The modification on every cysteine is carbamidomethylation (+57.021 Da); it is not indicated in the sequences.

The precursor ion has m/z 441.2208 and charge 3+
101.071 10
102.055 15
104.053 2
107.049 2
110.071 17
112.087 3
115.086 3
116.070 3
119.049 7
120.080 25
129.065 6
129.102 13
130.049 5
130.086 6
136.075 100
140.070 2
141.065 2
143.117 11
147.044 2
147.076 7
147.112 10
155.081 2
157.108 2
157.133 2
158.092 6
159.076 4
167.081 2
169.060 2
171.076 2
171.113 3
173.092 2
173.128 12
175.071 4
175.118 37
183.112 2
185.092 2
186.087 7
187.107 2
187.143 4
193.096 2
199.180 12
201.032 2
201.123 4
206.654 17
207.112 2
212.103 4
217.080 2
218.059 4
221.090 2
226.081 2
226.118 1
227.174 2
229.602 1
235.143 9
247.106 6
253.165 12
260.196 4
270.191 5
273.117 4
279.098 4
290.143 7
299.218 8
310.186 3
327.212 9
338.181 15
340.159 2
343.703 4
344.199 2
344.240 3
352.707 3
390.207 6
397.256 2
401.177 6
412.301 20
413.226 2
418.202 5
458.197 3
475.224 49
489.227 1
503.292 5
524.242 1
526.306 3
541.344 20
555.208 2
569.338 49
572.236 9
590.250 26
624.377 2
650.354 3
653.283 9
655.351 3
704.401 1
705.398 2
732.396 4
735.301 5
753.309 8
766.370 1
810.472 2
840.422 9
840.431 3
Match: LRGIEYDGQDR
Estimated probability: 0.99
Modified residues: none
Molecular formula: C55H88N18O20
Theoretical neutral mass: 1320.6422 Da
Mass error: -1.3 ppm
Explained intensity: 57%
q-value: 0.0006
Explained peaks:
175.118  y1
290.143  y2
418.202  y3
475.224  y4
590.250  y5
753.309  y6
270.191  b2
327.212  b3
569.338  b5
732.396  b6
157.108  y1-H2O
158.092  y1-NH3
273.117  y2-NH3
401.177  y3-NH3
458.197  y4-NH3
229.602  y4-NH3++
572.236  y5-H2O
735.301  y6-H2O
253.165  b2-NH3
310.186  b3-NH3
299.218  a3
541.344  a5
704.401  a6
143.117  internal-GI-CO
171.113  internal-GI
186.087  internal-GQ
279.098  internal-YD
101.071  imm(Q)
102.055  imm(E)
112.087  imm(R-NH3)
136.075  imm(Y)

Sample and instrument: The protease used was trypsin. Analysis was carried out on Q Exactive. Processing: isotope clusters collapsed and converted to charge 1; other peaks left as measured.